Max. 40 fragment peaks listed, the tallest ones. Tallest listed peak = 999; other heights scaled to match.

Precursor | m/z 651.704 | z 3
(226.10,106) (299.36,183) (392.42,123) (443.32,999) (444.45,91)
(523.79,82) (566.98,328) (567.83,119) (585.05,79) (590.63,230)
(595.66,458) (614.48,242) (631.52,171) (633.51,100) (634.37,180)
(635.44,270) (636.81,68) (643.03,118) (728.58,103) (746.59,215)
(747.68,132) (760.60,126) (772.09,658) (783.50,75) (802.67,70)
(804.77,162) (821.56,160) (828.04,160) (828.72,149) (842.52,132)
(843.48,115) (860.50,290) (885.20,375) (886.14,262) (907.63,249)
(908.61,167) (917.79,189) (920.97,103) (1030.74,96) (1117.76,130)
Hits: {"LANLSK[+57.0215]HPKFEEILTR": "60%", "LANLSKH[+57.0215]PKFEEILTR": "5%", "another sequence or form": "35%"}
These differ only in where the modification sits.
Neutral mass: 1952.090 Da
Fragment ions, assuming the first: {"299.36": "b3", "523.79": "b9++", "566.98": "y9++", "590.63": "y14+++", "614.48": "y5-NH3 or y15+++", "631.52": "y5", "635.44": "y10++", "760.60": "y6", "821.56": "b7", "828.04": "y13++", "885.20": "y14++", "907.63": "y7", "908.61": "y7 isotope", "920.97": "y15++"}

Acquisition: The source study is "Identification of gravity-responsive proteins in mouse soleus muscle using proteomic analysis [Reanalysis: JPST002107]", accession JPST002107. The sample derives from Mus musculus. The sample: strain: C57BL/6J; material: soleus muscle; treatment: spaceflight. Enzymatic digestion was performed using trypsin. Spectrometer: LTQ Orbitrap Elite. Expect fragment mass errors of up to 0.5 m/z.